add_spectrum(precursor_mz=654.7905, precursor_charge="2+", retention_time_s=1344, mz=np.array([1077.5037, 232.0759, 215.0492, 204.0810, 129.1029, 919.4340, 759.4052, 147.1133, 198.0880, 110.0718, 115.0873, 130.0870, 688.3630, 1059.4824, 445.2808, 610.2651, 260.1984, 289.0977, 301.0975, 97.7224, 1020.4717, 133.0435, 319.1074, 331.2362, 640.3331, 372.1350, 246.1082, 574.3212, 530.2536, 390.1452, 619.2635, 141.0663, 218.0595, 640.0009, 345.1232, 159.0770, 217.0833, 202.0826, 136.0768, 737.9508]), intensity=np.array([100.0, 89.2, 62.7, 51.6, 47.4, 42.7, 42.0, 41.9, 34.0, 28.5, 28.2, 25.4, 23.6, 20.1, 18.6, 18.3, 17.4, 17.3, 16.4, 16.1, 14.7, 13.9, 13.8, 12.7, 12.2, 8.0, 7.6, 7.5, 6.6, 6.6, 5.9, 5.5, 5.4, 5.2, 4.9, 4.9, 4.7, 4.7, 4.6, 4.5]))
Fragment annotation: y1-H2O+ (129.1029) | y1-NH3+ (130.0870) | imm C(cam) (133.0435) | GT-H2O internal (141.0663) | y1+ (147.1133) | GT internal (159.0770) | a2+ (204.0810) | C[+57.0215]G internal (218.0595) | b2+ (232.0759) | y2+ (260.1984) | b3+ (289.0977) | C[+57.0215]GT-H2O internal (301.0975) | C[+57.0215]GT internal (319.1074) | y3+ (331.2362) | b4-H2O+ (372.1350) | b4+ (390.1452) | y4+ (445.2808) | y10-H2O++ (530.2536) | y5+ (574.3212) | y11-H2O++ (610.2651) | y11++ (619.2635) | y6+ (688.3630) | y7+ (759.4052) | y8+ (919.4340) | y9+ (1020.4717) | y10-H2O+ (1059.4824) | y10+ (1077.5037)
Assignment: AC[+57.0215]GTC[+57.0215]ANENAIK
Assignment confidence: 0.99
Modified residues: carbamidomethylation on C2 and carbamidomethylation on C5; Formula: C50H85N17O20S2; Theoretical neutral mass: 1307.5598 Da; Protein's organism: Nematostella vectensis; Measured neutral mass: 1307.566 Da; Order taken from the database: none

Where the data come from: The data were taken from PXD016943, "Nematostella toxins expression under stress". Species of origin: Nematostella vectensis. Recorded for this sample: material: whole polyps (3 females pooled); strain: North Carolina population; treatment: control (20 °C, normal conditions). The protein sample was treated with trypsin for digestion. Tandem mass spectra were obtained on Q Exactive by means of HCD fragmentation.